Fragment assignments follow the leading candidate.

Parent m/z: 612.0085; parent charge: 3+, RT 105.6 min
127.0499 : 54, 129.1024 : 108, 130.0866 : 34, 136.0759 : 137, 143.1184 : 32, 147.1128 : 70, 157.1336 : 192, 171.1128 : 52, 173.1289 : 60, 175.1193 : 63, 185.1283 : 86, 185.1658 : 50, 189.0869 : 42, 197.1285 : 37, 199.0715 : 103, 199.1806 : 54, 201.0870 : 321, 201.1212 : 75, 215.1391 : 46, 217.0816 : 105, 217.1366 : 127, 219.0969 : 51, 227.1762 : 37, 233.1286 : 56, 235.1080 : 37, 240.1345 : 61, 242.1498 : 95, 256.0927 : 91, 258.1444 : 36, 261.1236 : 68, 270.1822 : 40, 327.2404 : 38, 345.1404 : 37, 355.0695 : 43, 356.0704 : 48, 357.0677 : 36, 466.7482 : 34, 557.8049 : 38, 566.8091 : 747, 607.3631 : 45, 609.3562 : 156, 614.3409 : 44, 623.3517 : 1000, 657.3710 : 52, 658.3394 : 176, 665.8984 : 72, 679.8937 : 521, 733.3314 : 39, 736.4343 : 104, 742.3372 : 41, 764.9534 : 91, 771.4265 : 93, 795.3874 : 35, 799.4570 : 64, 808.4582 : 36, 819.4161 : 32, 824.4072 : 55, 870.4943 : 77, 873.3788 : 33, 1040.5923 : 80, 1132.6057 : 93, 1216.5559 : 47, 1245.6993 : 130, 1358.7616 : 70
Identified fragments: 143.12 = internal LG-CO, 157.13 = internal AL-CO, 171.11 = internal LG, 173.13 = a2, 185.13 = internal AL, 189.09 = internal SE-CO, 199.07 = internal SE-H2O, 199.18 = internal LL-CO, 201.09 = y2-H2O, 201.12 = b2, 217.08 = internal SE, 219.10 = y2, 227.18 = internal LL, 240.13 = internal LGS-H2O, 258.14 = internal LGS, 345.14 = y4-H2O, 557.80 = b10-H2O^2+, 566.81 = b10^2+, 607.36 = b5, 614.34 = b11-H2O^2+, 623.35 = b11^2+, 679.89 = b12^2+, 736.43 = b13^2+, 764.95 = b14^2+, 799.46 = b15-H2O^2+, 808.46 = b15^2+, 1132.61 = b10, 1245.70 = b11, 1358.76 = b12
Leading candidate: LSLHRPALEDLLLGSEA
Reliability: very high
Other contenders: none close
Share of listed intensity explained: 65%
Precursor neutral mass: 1833.004 Da
Order not shown by the fragments: L1-S2, L3-R5, P6-D10, E16-A17

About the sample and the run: Enzyme used for proteolysis: trypsin.